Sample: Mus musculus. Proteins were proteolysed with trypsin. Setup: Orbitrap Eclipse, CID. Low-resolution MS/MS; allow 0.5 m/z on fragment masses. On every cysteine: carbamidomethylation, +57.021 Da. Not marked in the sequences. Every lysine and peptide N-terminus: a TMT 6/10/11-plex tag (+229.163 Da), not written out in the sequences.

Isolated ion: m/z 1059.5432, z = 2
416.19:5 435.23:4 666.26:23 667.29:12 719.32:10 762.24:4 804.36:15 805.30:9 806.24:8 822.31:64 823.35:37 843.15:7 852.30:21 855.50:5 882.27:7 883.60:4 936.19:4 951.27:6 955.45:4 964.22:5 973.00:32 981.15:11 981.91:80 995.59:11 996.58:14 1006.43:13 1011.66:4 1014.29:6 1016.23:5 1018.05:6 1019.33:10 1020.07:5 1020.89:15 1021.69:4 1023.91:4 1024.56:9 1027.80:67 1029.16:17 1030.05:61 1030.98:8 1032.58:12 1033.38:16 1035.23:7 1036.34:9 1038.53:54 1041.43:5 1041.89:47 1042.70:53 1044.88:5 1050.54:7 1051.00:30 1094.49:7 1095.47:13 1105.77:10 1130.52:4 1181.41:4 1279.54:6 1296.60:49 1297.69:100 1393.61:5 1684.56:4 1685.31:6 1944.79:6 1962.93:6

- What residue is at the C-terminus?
  R, arginine.

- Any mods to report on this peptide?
  No, nothing to report.

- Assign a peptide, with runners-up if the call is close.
  1) GEFGVYLVSDGSSRPYR (0.99)

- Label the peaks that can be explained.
  416.19 b_2, 435.23 y_3, 719.32 b_5, 804.36 y_7-H2O, 805.30 y_7-H2O iso1, 822.31 y_7, 823.35 y_7 iso1, 852.30 y_15^2, 882.27 b_6, 995.59 b_7, 1006.43 y_9-H2O, 1024.56 y_9, 1050.54 p-H2O^2, 1094.49 b_8, 1181.41 b_9, 1296.60 b_10